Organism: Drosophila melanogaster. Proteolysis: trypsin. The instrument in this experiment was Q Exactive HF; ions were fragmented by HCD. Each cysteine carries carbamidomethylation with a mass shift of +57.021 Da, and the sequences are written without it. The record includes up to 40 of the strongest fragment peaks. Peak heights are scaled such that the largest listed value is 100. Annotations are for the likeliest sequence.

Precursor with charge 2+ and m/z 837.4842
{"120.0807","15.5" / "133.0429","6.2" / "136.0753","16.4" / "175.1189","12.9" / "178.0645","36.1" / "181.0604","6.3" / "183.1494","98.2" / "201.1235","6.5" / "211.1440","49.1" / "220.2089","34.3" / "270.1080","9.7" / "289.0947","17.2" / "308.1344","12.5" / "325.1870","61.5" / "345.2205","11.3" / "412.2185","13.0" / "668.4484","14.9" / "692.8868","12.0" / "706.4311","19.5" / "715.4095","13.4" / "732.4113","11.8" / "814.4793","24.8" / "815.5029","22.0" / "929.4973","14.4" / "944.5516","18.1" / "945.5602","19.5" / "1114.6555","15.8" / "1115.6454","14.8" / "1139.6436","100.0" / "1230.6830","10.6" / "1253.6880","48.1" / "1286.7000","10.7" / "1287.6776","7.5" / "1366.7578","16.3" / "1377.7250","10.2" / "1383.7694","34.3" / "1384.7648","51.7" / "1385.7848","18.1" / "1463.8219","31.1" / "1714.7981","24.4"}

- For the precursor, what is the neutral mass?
  The expression (m/z − 1.00728) × 2 evaluates to 1672.954 Da.

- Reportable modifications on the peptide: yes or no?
  No, none.

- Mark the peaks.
  y1 +R = 175.1189, y6 = 715.4095, y7 +V = 814.4793, y8 +D = 929.4973, y10 +PL = 1139.6436, y11 +N = 1253.6880, y12 +I = 1366.7578, y13 +P = 1463.8219, y13^2 = 732.4113, b2 +PI = 211.1440, a2 = 183.1494, int(PIN) = 325.1870

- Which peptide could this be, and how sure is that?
  1. PIPINPLDVQGIIER	confident

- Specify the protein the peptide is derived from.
  FI18012p1 (Dmel\CG4984, E1JGK3), residues 186 to 200; it is shared, with other genes numbering 1.

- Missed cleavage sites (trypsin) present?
  There are none.

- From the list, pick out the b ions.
  b2.

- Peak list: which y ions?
  y1, y6, y7, y8, y10, y11, y12 and y13.